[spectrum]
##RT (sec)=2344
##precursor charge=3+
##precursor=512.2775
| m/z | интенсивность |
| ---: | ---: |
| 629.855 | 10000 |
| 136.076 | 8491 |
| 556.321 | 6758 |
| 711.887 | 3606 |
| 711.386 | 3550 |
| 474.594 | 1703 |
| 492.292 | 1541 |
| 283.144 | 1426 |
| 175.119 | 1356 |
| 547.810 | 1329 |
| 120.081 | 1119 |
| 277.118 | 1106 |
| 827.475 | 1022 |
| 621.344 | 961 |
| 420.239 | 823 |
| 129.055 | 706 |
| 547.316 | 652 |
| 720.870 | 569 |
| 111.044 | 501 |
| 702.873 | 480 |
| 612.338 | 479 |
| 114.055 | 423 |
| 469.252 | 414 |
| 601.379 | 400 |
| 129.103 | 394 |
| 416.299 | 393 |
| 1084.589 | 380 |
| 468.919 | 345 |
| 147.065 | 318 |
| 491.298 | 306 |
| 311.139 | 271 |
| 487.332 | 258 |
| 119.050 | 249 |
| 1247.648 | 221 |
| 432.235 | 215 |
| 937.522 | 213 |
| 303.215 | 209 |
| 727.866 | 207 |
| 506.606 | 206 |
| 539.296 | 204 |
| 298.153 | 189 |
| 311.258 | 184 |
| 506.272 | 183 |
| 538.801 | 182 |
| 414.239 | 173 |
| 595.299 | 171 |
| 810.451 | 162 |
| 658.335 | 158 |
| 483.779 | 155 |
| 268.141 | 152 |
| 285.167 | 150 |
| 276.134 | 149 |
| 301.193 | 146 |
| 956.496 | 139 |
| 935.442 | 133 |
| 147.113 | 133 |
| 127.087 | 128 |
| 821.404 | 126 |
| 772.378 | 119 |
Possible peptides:
* [Acetyl]-AYFQRPENALKR | 0.99
Molecular formula: C69H107N21O19
Intensity explained: 87%
Taxon: Homo sapiens
Peak annotations:
629.855 y10 2+
136.076 Imm-Y
556.321 y9 2+
711.887 y11 2+ iso1
711.386 y11 2+
474.594 y11 3+
492.292 y8 2+
283.144 int YF-CO
175.119 y1
547.810 y9-NH3 2+
120.081 Imm-F
277.118 b2
827.475 y7
621.344 y10-NH3 2+
420.239 y10 3+
547.316 y9-H2O 2+
702.873 y11-NH3 2+
114.055 b1
601.379 y5
416.299 y3
311.139 int YF
487.332 y4
432.235 int FQR
303.215 y2
506.606 precursor-NH3 3+
506.272 precursor-H2O 3+
414.239 y7 2+
595.299 int YFQR
810.451 y7-NH3
483.779 y8-NH3 2+
285.167 int QR
276.134 int FQ
301.193 y5 2+

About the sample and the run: The sample was obtained from Homo sapiens. Fragmentation = HCD.